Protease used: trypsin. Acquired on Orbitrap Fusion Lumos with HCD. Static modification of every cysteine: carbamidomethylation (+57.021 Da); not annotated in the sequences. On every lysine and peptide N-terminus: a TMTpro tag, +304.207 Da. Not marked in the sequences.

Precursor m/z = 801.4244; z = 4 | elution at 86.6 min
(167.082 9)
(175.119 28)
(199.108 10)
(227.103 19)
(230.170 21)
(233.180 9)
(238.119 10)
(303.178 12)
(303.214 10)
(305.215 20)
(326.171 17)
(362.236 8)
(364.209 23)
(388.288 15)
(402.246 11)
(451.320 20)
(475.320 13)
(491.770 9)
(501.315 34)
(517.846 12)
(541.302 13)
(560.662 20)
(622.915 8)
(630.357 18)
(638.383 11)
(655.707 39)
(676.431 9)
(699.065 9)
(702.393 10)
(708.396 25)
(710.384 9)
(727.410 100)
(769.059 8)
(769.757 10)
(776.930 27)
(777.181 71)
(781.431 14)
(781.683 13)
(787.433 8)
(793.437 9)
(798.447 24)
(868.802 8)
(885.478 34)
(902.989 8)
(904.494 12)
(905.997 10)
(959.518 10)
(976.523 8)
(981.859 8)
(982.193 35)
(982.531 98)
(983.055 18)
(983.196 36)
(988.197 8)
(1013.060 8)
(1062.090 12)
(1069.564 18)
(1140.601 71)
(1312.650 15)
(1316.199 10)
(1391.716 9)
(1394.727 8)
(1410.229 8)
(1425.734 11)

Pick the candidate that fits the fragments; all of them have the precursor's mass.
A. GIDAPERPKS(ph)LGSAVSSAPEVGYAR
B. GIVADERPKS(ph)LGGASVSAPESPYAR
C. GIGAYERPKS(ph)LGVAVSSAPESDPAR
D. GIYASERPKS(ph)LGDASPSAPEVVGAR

Answer: D
In terms of matched b and y ions, the counts are 3 for A, 3 for B, 4 for C and 19 for D.

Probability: 0.85
Alternative assignments: GIYAS(ph)ERPKSLGDASPSAPEVVGAR - 0.15
Labelled peaks (first sequence):
mz,ion
175.119,y1
303.178,y3
402.246,y4
501.315,y5
630.357,y6
727.410,y7
364.209,y7^2+
798.447,y8
885.478,y9
982.531,y10
491.770,y10^2+
1069.564,y11
1140.601,y12
1312.650,y14
1425.734,y15
362.236,b1
475.320,b2
638.383,b3
541.302,b7^2+
710.384,y7-NH3
983.055,b13-H3PO4^2+
1062.090,b15-H3PO4^2+
776.930,prec-H3PO4^4+
199.108,int. PE-CO
227.103,int. PE
326.171,int. PEV
305.215,intact tag
777.181,prec-H3PO4^4+ isotope